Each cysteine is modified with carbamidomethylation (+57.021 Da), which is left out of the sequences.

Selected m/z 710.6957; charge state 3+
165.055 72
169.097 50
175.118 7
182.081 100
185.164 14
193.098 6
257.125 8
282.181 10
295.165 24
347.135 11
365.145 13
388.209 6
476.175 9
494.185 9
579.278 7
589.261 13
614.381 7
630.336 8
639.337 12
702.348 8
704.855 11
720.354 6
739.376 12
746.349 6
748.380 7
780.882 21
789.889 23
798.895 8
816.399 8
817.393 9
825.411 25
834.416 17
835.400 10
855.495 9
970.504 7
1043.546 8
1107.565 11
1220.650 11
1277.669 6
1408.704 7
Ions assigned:
* 182.081 = y1 +Y
* 295.165 = y2 +L
* 494.185 = b5
* 720.354 = b7 +IL
* 970.504 = b9 +IH
* 1107.565 = b10 +H
* 1220.650 = b11 +I
* 1277.669 = b12 +G
* 639.337 = b12^2+
* 1408.704 = b13 +M
* 704.855 = b13^2+
* 748.380 = b14^2+ +S
* 798.895 = b15^2+ +T
* 834.416 = b16^2+ +A
* 835.400 = y8-H2O
* 476.175 = b5-H2O
* 589.261 = b6-H2O
* 702.348 = b7-H2O
* 630.336 = b12-H2O^2+
* 739.376 = b14-H2O^2+
* 789.889 = b15-H2O^2+
* 825.411 = b16-H2O^2+
* 169.097 = internal-AP
* 282.181 = internal-PAL
* 388.209 = internal-IHH
Proposed sequence: GDGYTILIHHIGMSTAPALY
Confidence: confident
Mods: none; Chemical formula: C97H148N24O28S; Precursor error: +1.7 ppm; Intensity explained: 67%; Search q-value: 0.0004; From protein: Extra-cytoplasmic Solute Receptor (bug, Q1LS60); Location: 87-106; Neutral mass: 2129.065 Da; Order not shown by the fragments: G1-T5, I8-H9, P17-A18

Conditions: Organism(s): Cupriavidus metallidurans CH34. Sample conditions: medium: Tris-buffered mineral salt medium with sodium gluconate. Digestion protease: trypsin. Instrument used: Orbitrap Exploris 480. Fragmentation used: HCD.